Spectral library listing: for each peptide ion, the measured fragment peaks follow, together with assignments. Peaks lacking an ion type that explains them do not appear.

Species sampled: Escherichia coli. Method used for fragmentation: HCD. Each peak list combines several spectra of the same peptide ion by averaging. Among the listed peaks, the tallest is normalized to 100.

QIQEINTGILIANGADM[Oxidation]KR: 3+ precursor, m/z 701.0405
878.414=100.0 "y8"
214.155=90.9 "a2"
353.182=53.9 "b3-17"
745.391=50.1 "y14^2"
991.500=47.5 "y9"
807.379=47.0 "y7"
1104.584=42.0 "y10"
101.071=40.9 "a1"
979.521=38.3 "b9-18"
258.109=37.8 "int(QE)"
693.335=34.9 "y6"
695.042=33.4 "precursor-18^3"
814.415=33.2 "y8-64"
242.150=31.9 "b2"
482.222=30.5 "b4-17"
175.119=28.8 "y1"
921.972=27.1 "y17-17^2"
930.489=25.5 "y17^2"
1092.605=25.0 "b10-18"
801.936=23.6 "y15^2"
225.124=21.6 "b2-17"
129.066=18.8 "int(GA)"
552.795=18.2 "y10^2"
927.499=18.1 "y9-64"
224.140=16.5 "b2-18"
688.375=16.2 "y13^2"
637.847=15.4 "y12^2"
450.250=15.2 "y3"
743.382=14.9 "y7-64"
439.712=14.2 "y8^2"
861.395=13.0 "y8-17"
1040.579=12.7 "y10-64"
496.253=12.6 "y9^2"
404.194=11.4 "y7^2"
216.098=11.2 "int(NT)"
629.337=10.6 "y12-17^2"
713.397=10.0 "y14-64^2"
1274.686=9.5 "y12"
565.279=9.4 "y4"
736.887=9.2 "y14-17^2"
273.120=8.9 "int(NTG)"
352.199=8.6 "b3-18"
921.480=8.4 "y17-18^2"
ID confidence: almost certain

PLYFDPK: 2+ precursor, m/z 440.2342
244.165=100.0 "y2"
70.066=84.3 "imm(P)"
86.097=61.6 "imm(L/I)"
183.149=42.0 "a2"
129.102=37.8 "y1-18"
120.081=34.5 "imm(F)"
211.144=30.9 "b2"
147.113=30.0 "y1"
84.081=24.0 "imm(K-17)"
136.076=22.5 "imm(Y)"
226.155=16.4 "y2-18"
88.040=14.8 "imm(D)"
130.086=10.8 "y1-17"
374.207=9.3 "b3"
426.165=7.6 "int(YFD)"
636.302=7.0 "b5"
669.324=5.9 "y5"
101.108=5.6 "imm(K)"
249.160=4.7 "int(LY-28)"
277.156=4.3 "int(LY)"
283.144=3.9 "int(YF-28)"
782.407=3.4 "y6"
311.139=2.9 "int(YF)"
ID confidence: almost certain

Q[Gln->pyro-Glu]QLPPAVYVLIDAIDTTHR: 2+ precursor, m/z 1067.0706
266.150=100.0 "int(PPA)"
365.219=82.0 "int(PPAV)"
514.274=68.5 "y4"
1416.748=65.6 "y12"
813.421=63.2 "y7"
353.182=53.0 "b3"
1154.617=51.5 "y10"
175.119=48.5 "y1"
450.235=40.6 "b4"
1041.533=36.0 "y9"
1253.687=35.6 "y11"
928.449=35.4 "y8"
240.098=35.0 "b2"
1683.911=30.3 "y15"
169.097=27.1 "int(PA)"
268.166=26.9 "int(PAV)"
1515.821=22.2 "y13"
627.352=20.5 "y11^2"
195.113=19.6 "int(PP)"
890.985=16.3 "y16^2"
325.188=16.2 "a3"
629.301=13.8 "y5"
110.071=12.6 "imm(H)"
136.076=12.4 "imm(Y)"
618.325=11.5 "b6"
312.179=10.9 "y2"
1586.862=10.7 "y14"
167.118=10.5 "int(PP-28)"
422.241=10.5 "a4"
547.288=10.2 "b5"
295.152=9.8 "y2-17"
1780.968=9.1 "y16"
530.298=9.0 "int(PAVYV)"
742.388=8.9 "y6"
212.103=8.7 "a2"
612.276=8.3 "y5-17"
141.102=7.9 "int(PA-28)"
171.113=7.7 "int(AV)"
911.429=6.6 "y8-17"
211.145=5.7 "int(LP)"
ID confidence: almost certain

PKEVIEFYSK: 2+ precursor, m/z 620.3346
129.103=100.0 "y1-18"
86.098=41.4 "imm(L/I)"
1014.521=39.8 "y8"
226.157=31.8 "b2"
885.478=17.5 "y7"
234.147=16.8 "y2"
786.408=16.3 "y6"
355.200=15.6 "b3"
571.812=15.4 "y9^2"
147.114=13.8 "y1"
544.281=12.8 "y4"
673.323=11.3 "y5"
397.210=10.9 "y3"
130.087=7.8 "y1-17"
1142.618=7.7 "y9"
136.077=7.3 "imm(Y)"
996.508=5.9 "y8-18"
213.161=5.4 "int(VI)"
454.270=5.2 "b4"
611.337=4.8 "precursor-18^2"
216.136=4.4 "y2-18"
471.248=3.7 "int(EVIE)"
843.468=3.6 "b7"
1006.524=3.5 "b8"
185.166=3.4 "int(VI-28)"
563.302=3.4 "y9-17^2"
101.109=3.2 "imm(K)"
611.829=3.1 "precursor-17^2"
ID confidence: almost certain

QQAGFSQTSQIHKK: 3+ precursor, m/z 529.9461
129.102=100.0 "y1-18"
240.098=91.7 "b2-17"
110.072=71.6 "imm(H)"
120.081=70.9 "imm(F)"
129.066=62.9 "int(AG)"
841.489=60.4 "y7"
740.442=47.9 "y6"
147.113=47.5 "y1"
412.268=37.6 "y3"
666.357=34.9 "y12^2"
630.838=34.2 "y11^2"
275.208=32.7 "y2"
311.135=31.3 "b3-17"
514.240=31.0 "b5-18"
130.086=27.1 "y1-17"
523.942=27.0 "precursor-18^3"
216.098=25.9 "int(SQ)"
266.161=25.8 "int(HK)"
368.156=19.7 "b4-17"
525.352=17.5 "y4"
239.114=17.3 "b2-18"
177.102=16.8 "int(GF-28)"
601.273=15.5 "b6-18"
729.330=14.5 "b7-18"
602.332=14.3 "y10^2"
1056.579=14.2 "y9"
367.172=14.2 "b4-18"
476.766=13.3 "y8-17^2"
653.409=12.6 "y5"
257.124=11.1 "b2"
519.788=10.7 "y9-18^2"
205.097=9.7 "int(GF)"
421.248=8.9 "y7^2"
ID confidence: almost certain